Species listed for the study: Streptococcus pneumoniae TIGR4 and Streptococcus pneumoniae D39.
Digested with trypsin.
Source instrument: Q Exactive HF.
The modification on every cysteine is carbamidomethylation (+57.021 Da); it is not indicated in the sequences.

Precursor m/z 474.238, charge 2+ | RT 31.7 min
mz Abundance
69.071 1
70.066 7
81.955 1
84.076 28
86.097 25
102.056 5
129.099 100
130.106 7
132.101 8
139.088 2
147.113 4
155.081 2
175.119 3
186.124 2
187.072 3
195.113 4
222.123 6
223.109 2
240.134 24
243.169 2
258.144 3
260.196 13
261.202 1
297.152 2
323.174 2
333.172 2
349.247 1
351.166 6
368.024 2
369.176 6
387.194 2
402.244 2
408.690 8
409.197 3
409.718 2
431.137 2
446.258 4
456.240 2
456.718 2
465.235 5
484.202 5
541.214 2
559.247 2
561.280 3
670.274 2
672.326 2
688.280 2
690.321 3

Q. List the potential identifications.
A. EKEDGEKI (99%)

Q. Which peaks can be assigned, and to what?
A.
132.10 y1 +I
260.20 y2 +K
446.26 y4 +GE
561.28 y5 +D
690.32 y6 +E
409.72 y7++ +K
258.14 b2 +EK
387.19 b3 +E
559.25 b5 +DG
688.28 b6 +E
408.69 b7++ +K
243.17 y2-NH3
672.33 y6-H2O
240.13 b2-H2O
369.18 b3-H2O
484.20 b4-H2O
670.27 b6-H2O
102.06 a1
465.24 precursor-H2O++
431.14 int. EDGE
86.10 immonium L/I

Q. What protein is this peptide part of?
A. DNA-directed RNA polymerase subunit omega (rpoZ, Q04J38, Streptococcus pneumoniae), residues 97 to 104.